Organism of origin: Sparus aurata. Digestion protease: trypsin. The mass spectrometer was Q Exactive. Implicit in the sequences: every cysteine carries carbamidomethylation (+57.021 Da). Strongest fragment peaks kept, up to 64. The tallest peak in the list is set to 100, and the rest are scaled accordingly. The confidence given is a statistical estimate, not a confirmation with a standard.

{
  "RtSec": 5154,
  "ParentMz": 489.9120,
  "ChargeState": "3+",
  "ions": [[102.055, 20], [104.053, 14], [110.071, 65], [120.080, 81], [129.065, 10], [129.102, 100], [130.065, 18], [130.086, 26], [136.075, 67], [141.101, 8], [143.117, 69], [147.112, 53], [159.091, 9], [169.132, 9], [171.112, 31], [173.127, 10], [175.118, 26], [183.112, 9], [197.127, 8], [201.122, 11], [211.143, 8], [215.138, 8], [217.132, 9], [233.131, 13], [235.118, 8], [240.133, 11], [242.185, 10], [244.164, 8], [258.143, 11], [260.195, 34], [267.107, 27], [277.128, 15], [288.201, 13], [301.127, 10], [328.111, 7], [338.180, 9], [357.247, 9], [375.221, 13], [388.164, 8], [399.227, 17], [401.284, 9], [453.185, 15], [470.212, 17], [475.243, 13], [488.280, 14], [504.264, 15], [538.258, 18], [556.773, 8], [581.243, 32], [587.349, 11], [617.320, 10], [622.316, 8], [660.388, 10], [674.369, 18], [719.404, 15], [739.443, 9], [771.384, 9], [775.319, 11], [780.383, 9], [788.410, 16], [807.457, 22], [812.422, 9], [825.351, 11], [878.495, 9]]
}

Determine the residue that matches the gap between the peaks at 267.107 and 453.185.
For a gap of 186.078, the match is tryptophan (W), with residue mass 186.079.

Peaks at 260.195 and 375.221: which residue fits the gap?
With a residue mass of 115.027, aspartate (D) matches the gap of 115.026.

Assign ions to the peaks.
y1 at 147.112, y2 at 260.195, y3 at 375.221, y4 at 504.264, y6 at 674.369, y7 at 788.410, b2 at 267.107, b3 at 453.185, b4 at 581.243, y1-H2O at 129.102, y1-NH3 at 130.086, y2-H2O at 242.185, y7-NH3 at 771.384, imm E at 102.055, imm H at 110.071, imm W at 159.091

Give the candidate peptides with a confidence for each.
HEWQVNGLEDLK
Conf.: 99%

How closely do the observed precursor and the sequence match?
From the calculated m/z, 489.9124, an error of -0.8 ppm follows.